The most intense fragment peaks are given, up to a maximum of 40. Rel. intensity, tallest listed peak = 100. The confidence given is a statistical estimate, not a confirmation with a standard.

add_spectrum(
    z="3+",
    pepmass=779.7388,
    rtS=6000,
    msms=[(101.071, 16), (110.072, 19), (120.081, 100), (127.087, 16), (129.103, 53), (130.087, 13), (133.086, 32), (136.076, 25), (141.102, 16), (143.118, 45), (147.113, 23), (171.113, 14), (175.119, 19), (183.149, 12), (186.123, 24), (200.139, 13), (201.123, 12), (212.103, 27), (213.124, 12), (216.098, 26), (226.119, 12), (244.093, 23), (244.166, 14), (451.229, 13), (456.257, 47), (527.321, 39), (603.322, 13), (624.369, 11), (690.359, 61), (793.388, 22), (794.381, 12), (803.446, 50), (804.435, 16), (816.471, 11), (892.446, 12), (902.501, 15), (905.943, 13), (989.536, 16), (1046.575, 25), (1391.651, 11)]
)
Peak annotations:
ion	m/z
y1+ +R	175.119
y4+ +PSP	456.257
y5+ +F	603.322
y6+ +S	690.359
y7+ +I	803.446
y8+ +V	902.501
y9+ +S	989.536
y10+ +G	1046.575
y13+ +GC[Carbamidomethyl]Q	1391.651
y17++	905.943
b1+ +[Carbamidomethyl]-K	186.123
b4+ +LVE	527.321
b5+ +P	624.369
b2-H2O++	141.102
int(IS)	201.123
int(PQ)	226.119
immonium Q	101.071
immonium F	120.081
Proposed peptide: [Carbamidomethyl]-KLVEPPPQGC[Carbamidomethyl]QGSVISFPSPR
Posterior probability: 0.65
Competing matches: KLVE[Carbamidomethyl]PPPQGC[Carbamidomethyl]QGSVISFPSPR [0.15]
Too few site-determining ions to place the modification firmly.

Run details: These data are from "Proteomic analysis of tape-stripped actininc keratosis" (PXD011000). The sample under study is from Homo sapiens. Recorded for this sample: material: skin stratum corneum (tape strip); clinical group: actinic keratosis lesion. Digestion enzyme: trypsin. Fragment spectra were generated by HCD and measured on Q Exactive.